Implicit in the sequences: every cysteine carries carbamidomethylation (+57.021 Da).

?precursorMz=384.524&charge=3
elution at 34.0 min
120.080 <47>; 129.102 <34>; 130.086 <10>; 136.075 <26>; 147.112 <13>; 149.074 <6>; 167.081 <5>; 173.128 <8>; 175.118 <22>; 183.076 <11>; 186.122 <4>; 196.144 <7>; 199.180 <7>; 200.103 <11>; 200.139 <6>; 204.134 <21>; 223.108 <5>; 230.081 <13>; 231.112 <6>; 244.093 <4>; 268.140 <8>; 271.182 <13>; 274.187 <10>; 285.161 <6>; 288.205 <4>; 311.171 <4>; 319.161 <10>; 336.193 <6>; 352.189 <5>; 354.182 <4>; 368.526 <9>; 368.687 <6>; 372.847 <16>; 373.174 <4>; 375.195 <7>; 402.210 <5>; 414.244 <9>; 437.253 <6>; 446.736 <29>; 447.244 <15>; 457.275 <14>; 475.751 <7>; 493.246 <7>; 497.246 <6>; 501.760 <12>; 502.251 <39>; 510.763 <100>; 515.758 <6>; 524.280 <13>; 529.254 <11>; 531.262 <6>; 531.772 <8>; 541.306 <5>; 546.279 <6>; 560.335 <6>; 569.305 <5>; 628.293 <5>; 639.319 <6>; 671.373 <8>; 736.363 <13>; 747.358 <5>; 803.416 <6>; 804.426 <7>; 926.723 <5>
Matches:
1. MQRPDSYVR (confidence 99%)
Mods: none | Calculated mass: 1150.5553 Da | Explained intensity: 39% | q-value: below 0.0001 | Precursor neutral mass: 1150.550 Da
Peak annotations:
120.080 <47> none; 129.102 <34> none; 130.086 <10> none; 136.075 <26> Imm-Y; 147.112 <13> none; 149.074 <6> none; 167.081 <5> none; 173.128 <8> none; 175.118 <22> y1; 183.076 <11> none; 186.122 <4> none; 196.144 <7> none; 199.180 <7> none; 200.103 <11> none; 200.139 <6> none; 204.134 <21> none; 223.108 <5> none; 230.081 <13> none; 231.112 <6> none; 244.093 <4> none; 268.140 <8> none; 271.182 <13> none; 274.187 <10> y2; 285.161 <6> none; 288.205 <4> none; 311.171 <4> none; 319.161 <10> none; 336.193 <6> none; 352.189 <5> none; 354.182 <4> none; 368.526 <9> none; 368.687 <6> y6^2; 372.847 <16> none; 373.174 <4> none; 375.195 <7> none; 402.210 <5> none; 414.244 <9> none; 437.253 <6> y3; 446.736 <29> y7^2; 447.244 <15> none; 457.275 <14> none; 475.751 <7> none; 493.246 <7> none; 497.246 <6> QRPD internal; 501.760 <12> y8-H2O^2; 502.251 <39> y8-NH3^2; 510.763 <100> y8^2; 515.758 <6> none; 524.280 <13> y4; 529.254 <11> none; 531.262 <6> none; 531.772 <8> none; 541.306 <5> none; 546.279 <6> none; 560.335 <6> none; 569.305 <5> none; 628.293 <5> b5; 639.319 <6> y5; 671.373 <8> none; 736.363 <13> y6; 747.358 <5> none; 803.416 <6> none; 804.426 <7> none; 926.723 <5> none

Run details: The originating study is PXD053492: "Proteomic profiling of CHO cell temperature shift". Species sampled: Cricetulus griseus. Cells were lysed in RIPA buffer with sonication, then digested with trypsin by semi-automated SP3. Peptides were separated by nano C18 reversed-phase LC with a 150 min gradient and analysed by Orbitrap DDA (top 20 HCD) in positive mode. Sample conditions: strain: CHO-K1 (monoclonal antibody producing); material: cells; medium: SFM-II; treatment: temperature shift to 31 °C. The enzyme used for digestion was trypsin. How were the spectra acquired? On Orbitrap Eclipse, using HCD.